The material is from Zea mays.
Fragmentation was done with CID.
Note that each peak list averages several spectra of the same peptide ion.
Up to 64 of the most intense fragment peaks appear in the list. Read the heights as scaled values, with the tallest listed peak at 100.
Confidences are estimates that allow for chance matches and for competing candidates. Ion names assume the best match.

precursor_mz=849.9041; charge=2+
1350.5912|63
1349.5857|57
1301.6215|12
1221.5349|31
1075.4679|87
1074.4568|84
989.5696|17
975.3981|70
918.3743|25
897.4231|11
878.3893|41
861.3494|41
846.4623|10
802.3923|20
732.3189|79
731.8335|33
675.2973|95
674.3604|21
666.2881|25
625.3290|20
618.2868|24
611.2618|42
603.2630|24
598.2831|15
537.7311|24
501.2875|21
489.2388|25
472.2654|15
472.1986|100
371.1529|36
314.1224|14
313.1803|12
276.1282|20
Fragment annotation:
m/z 625.3290: y5
m/z 371.1529: b4
m/z 472.1986: b5 +T
m/z 732.3189: b7 +PY
m/z 861.3494: b8 +E
m/z 918.3743: b9 +G
m/z 975.3981: b10 +G
m/z 1074.4568: b11 +V
m/z 1221.5349: b12 +F
m/z 1349.5857: b13 +Q
m/z 276.1282: int. FQ
m/z 313.1803: int. QLA
m/z 603.2630: int. PYEGGV
m/z 675.2973: int. PSETPY
m/z 1075.4679: b11 M+1
m/z 1350.5912: b13 M+1
Call: GPSETPYEGGVFQLAF 99%
Chemical formula: C79H111N17O25
Theoretical neutral mass: 1697.7937 Da